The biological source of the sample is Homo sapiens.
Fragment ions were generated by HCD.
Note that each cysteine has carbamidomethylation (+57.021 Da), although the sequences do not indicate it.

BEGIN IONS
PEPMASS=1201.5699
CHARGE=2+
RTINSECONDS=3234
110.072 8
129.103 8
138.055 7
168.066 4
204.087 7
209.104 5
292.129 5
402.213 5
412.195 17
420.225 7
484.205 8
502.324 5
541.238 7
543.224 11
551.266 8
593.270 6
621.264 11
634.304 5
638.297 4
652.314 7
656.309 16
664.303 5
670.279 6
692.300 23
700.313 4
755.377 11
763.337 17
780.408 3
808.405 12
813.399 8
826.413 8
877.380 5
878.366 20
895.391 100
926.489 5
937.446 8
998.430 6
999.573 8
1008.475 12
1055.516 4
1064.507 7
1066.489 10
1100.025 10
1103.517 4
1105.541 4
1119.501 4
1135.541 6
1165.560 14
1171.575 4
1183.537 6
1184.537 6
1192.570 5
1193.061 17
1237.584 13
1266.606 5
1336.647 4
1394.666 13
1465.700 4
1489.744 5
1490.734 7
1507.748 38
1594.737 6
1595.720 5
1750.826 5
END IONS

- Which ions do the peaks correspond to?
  [(412.195, "y4"), (541.238, "y5"), (670.279, "y6"), (895.391, "y8"), (1008.475, "y9"), (1237.584, "y11"), (1336.647, "y12"), (1465.700, "y13"), (1594.737, "y14"), (1750.826, "y16"), (420.225, "b3"), (551.266, "b4"), (652.314, "b5"), (808.405, "b7"), (937.446, "b8"), (1066.489, "b9"), (1165.560, "b10"), (1266.606, "b11"), (1394.666, "b12"), (1507.748, "b13"), (1064.507, "b18 2+"), (1100.025, "b19 2+"), (1135.541, "b20 2+"), (877.380, "y8-H2O"), (878.366, "y8-NH3"), (1119.501, "y10-NH3"), (402.213, "b3-H2O"), (634.304, "b5-H2O"), (1489.744, "b13-H2O"), (1490.734, "b13-NH3"), (780.408, "a7"), (1192.570, "precursor-H2O 2+"), (1193.061, "precursor-NH3 2+"), (209.104, "int(HA)"), (292.129, "int(YQ)"), (484.205, "int(PQEE)"), (621.264, "int(PQEEH)"), (692.300, "int(PQEEHA)"), (110.072, "Imm-H")]

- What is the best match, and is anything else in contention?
  KYQMTGVEEVTQIPQEEHAAN 99%

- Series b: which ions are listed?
  b3, b4, b5, b7, b8, b9, b10, b11, b12, b13, b18, b19 and b20.